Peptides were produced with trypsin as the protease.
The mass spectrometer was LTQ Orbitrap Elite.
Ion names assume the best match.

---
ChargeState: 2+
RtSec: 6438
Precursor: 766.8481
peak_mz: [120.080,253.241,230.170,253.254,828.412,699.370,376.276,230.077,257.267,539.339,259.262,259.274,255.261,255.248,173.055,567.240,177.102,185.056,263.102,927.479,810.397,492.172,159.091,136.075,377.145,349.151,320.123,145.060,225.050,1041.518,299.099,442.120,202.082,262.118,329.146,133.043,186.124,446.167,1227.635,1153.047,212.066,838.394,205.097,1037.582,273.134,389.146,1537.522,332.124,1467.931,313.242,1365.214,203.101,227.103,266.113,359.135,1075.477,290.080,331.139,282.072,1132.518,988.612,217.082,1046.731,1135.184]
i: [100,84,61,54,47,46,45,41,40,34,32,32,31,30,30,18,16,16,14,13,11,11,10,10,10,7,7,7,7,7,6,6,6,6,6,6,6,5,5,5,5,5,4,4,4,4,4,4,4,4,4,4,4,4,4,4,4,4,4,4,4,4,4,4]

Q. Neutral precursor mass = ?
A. 1531.682 Da, obtained as 2 × (m/z − 1.00728).

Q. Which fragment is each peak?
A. y1 +K(tmt) = 376.276 | y2 +Y = 539.339 | y3 +C(cam) = 699.370 | y4 +E = 828.412 | y5 +V = 927.479 | y6 +N = 1041.518 | b2 +DG = 173.055 | b3 +G = 230.077 | b4 +F = 377.145 | b5 +D = 492.172 | y4-H2O = 810.397 | b3-H2O = 212.066 | b4-H2O = 359.135 | a2 = 145.060 | a3 = 202.082 | a4 = 349.151 | GF-CO internal = 177.102 | GF internal = 205.097 | GGF internal = 262.118 | FD internal = 263.102 | EC(cam) internal = 290.080 | GFD internal = 320.123 | DNV internal = 329.146 | VEC(cam) internal = 389.146 | immonium F = 120.080 | immonium C(cam) = 133.043 | immonium Y = 136.075 | tag ion = 230.170

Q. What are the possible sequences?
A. DGGFDNVEC(cam)YK(tmt)
Conf.: very high
Other possibilities: -

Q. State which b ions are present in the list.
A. b2, b3, b4 and b5.

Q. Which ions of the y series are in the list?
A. y1, y2, y3, y4, y5 and y6.

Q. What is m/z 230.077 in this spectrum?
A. Ion: b3. m/z: 230.077. Corresponds to the first 3 residues (DGG), charge 1+.

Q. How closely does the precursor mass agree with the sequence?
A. The expected m/z is 766.8481, making the error 0.0 ppm.